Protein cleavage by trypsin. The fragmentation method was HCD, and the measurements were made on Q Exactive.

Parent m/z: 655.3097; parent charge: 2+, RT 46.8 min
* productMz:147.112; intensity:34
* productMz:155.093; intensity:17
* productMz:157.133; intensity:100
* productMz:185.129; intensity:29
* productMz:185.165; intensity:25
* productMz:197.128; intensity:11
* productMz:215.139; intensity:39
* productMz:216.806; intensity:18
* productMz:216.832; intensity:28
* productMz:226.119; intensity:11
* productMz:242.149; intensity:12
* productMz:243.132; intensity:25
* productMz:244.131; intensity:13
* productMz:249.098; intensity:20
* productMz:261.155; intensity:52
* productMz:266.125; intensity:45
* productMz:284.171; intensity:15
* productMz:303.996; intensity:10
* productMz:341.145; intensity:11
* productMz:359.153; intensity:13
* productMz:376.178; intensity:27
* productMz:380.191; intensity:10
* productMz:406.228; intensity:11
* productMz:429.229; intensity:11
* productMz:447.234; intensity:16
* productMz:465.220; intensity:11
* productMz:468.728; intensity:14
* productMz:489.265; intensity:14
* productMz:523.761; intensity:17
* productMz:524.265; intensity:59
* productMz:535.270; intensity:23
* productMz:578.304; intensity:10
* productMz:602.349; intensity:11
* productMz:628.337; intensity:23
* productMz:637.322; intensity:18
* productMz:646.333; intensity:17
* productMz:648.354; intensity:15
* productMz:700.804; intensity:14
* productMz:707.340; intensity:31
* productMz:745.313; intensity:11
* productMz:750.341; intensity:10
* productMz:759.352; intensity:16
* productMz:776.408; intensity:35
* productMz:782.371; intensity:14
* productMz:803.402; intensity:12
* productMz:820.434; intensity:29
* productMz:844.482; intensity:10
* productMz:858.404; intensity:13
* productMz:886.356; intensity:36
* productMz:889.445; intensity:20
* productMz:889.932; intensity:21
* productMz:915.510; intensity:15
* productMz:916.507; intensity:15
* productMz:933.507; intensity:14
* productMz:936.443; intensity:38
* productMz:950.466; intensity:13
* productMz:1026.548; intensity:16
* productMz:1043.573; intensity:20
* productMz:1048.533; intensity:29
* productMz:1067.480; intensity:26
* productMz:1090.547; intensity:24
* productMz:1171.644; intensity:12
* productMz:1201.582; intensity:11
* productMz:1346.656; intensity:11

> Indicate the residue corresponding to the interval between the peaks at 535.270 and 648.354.
The interval measures 113.084 and matches leucine or isoleucine (L/I), residue mass 113.084.

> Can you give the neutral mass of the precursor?
1308.605 Da, from (m/z − 1.00728) × 2.

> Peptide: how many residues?
It has 11 residues.

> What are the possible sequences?
1) ELMC(+57.02)QIETSAK (very high)

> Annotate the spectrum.
147.112 y1, 215.139 a2, 243.132 b2, 406.228 y4, 468.728 y8²⁺, 535.270 y5, 648.354 y6, 776.408 y7, 936.443 y8, 1067.480 y9
Further peaks fit a co-eluting peptide: HQQALEILDNK, 2+, precursor 654.85. Ions: 261.155 y2, 266.125 b2, 465.220 b4, 489.265 y4, 578.304 b5, 602.349 y5, 707.340 b6, 820.434 b7, 915.510 y8, 933.507 b8, 1043.573 y9, 1048.533 b9